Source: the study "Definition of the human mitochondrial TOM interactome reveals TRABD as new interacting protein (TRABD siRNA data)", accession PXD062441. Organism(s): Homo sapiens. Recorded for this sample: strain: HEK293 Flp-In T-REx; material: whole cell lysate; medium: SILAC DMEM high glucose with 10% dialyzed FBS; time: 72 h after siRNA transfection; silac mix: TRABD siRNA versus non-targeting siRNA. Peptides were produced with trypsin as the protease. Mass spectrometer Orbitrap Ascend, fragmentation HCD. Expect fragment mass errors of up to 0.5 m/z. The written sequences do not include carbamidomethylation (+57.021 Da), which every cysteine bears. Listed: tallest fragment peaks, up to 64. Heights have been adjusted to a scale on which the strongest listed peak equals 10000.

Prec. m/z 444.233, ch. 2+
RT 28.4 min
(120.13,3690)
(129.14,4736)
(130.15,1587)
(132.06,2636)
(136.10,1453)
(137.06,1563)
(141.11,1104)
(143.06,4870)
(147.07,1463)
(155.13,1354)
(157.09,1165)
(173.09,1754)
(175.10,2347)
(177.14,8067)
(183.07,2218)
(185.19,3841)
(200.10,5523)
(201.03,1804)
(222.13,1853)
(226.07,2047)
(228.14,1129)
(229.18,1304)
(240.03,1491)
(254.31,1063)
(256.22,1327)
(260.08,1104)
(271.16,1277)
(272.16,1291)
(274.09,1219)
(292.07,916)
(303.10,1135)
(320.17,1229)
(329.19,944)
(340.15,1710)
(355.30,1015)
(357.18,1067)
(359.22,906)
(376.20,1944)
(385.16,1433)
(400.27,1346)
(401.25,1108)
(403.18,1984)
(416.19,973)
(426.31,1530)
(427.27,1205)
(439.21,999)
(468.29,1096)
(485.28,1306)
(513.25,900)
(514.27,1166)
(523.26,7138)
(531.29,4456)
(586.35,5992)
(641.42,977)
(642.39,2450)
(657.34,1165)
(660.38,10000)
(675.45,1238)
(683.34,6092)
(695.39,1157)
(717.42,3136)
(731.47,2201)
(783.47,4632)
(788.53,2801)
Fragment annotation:
120.13 immonium F
185.19 y1
200.10 a2
228.14 b2
256.22 y2
329.19 a3
340.15 b3-17
357.18 b3
385.16 y3-18
403.18 y3
468.29 b4-17
485.28 b4
531.29 y4
660.38 y5
Candidate: NLEQFAR(+10.01)
Estimated probability: 99%
Modified residues: a heavy SILAC label on R7
Theoretical neutral mass: 886.4536 Da
Share of listed intensity explained: 27%
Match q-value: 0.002
Protein: ATP-dependent RNA helicase DDX24 (DDX24, Q9GZR7)
Position in protein: 629-635
Species: Homo sapiens
Measured neutral mass: 886.451 Da